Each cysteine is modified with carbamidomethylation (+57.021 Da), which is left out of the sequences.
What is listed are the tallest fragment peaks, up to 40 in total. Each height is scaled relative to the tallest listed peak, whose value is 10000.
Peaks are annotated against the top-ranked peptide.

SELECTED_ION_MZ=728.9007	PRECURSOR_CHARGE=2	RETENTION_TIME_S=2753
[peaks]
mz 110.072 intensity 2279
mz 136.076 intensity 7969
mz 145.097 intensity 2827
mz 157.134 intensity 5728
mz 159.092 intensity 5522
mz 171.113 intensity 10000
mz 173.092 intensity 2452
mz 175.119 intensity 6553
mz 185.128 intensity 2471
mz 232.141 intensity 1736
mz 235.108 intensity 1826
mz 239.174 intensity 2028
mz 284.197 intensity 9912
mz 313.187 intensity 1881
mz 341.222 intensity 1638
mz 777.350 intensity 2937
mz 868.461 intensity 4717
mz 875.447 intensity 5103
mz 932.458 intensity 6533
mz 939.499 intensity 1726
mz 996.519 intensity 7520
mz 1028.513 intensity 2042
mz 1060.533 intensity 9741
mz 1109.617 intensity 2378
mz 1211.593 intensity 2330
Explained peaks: 175.119 is y(1) | 875.447 is y(8) | 932.458 is y(9) | 1060.533 is y(11) | 171.113 is b(2) | 284.197 is b(3) | 868.461 is y(9)-CH4SO | 939.499 is y(10)-CH4SO | 996.519 is y(11)-CH4SO | 157.134 is int(AI-CO) | 185.128 is int(AI) | 313.187 is int(AQL)
Assignment: VAIIGAGPSGM[Oxidation]AQLR (fairly high, 90%)
Modified residues: oxidation on M11; Theoretical neutral mass: 1455.7868 Da; Error: +0.0 ppm; Source protein: Trimethylamine monooxygenase (PWF71_00465, A0AAJ5VBF2); Location: 7-21; Observed mass: 1455.787 Da; Stretches of unproven order: V1-A2, G5-A6, P8-L14

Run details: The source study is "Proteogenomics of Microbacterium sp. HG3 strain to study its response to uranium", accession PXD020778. The biological source of the sample is Microbacterium sp. Recorded for this sample: strain: HG3. Digest: trypsin. Measured on Q Exactive HF.